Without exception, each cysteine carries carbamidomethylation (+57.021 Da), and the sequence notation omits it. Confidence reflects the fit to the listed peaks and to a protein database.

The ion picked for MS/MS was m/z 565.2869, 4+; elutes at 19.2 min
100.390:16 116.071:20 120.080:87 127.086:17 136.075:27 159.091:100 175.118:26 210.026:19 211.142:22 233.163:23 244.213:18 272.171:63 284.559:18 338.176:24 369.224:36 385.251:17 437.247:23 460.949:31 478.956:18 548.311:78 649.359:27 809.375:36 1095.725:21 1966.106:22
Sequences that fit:
1) VTHVAGDEWLFEGPATYLPR, very likely, 90%
Modifications: none | Formula: C105H152N26O30 | Calculated mass: 2257.1168 Da | Error: +0.8 ppm | Matched intensity: 67% | Bonds covered: 8 of 19 | Neutral mass: 2257.118 Da
Annotated peaks: {"175.118": "y1", "272.171": "y2", "385.251": "y3", "548.311": "y4", "649.359": "y5", "338.176": "b3", "437.247": "b4", "809.375": "b8", "211.142": "internal LP", "120.080": "imm. F", "136.075": "imm. Y", "159.091": "imm. W"}

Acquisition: The study covers Dictyostelium discoideum and Salmonella enterica subsp. enterica serovar Typhimurium str. 14028S. Digest: trypsin. Which instrument and fragmentation? Q Exactive and HCD.